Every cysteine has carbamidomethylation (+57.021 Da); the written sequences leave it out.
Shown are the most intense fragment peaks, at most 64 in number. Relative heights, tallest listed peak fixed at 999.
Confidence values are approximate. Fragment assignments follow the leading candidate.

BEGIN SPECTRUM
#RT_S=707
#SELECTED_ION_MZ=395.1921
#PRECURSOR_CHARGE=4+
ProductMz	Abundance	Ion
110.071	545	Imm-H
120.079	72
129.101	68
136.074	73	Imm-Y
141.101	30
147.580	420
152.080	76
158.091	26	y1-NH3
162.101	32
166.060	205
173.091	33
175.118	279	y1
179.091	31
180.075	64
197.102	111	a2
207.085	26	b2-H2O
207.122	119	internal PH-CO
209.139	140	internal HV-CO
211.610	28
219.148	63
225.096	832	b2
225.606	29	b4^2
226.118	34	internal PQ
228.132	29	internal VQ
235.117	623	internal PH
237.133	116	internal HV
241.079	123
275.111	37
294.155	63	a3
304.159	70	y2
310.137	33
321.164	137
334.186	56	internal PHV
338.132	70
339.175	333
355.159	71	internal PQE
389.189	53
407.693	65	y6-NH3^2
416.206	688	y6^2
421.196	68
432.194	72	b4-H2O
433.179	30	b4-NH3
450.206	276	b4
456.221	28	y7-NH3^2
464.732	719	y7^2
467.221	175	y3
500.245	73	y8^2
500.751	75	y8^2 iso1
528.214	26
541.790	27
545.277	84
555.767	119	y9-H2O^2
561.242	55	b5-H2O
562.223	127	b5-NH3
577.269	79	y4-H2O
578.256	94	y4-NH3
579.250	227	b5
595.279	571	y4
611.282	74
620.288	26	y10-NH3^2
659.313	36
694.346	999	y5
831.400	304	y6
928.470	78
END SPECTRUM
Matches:
1. HSPQEAPHVQYER (0.99)
Mods: none | Elemental formula: C68H100N22O22 | Monoisotopic mass: 1576.7383 Da | Precursor mass error: +0.7 ppm | Share of listed intensity explained: 78% | Backbone bonds with an ion: 10 of 12 | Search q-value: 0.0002 | Source protein: Ciliary neurotrophic factor receptor subunit alpha (CNTFR, P26992) | Protein positions: 25-37 | Precursor neutral mass: 1576.739 Da

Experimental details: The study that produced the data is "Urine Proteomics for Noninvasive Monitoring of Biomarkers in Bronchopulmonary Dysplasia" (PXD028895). Sampled organism(s): Homo sapiens. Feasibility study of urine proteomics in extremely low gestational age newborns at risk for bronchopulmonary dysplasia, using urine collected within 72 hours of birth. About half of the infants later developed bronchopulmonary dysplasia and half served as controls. Sample details: material: urine; time: within 72 hours of birth; extract: MStern Blotting tryptic digest. The protein sample was treated with trypsin for digestion. Tandem mass spectra were obtained on Q Exactive by means of HCD fragmentation.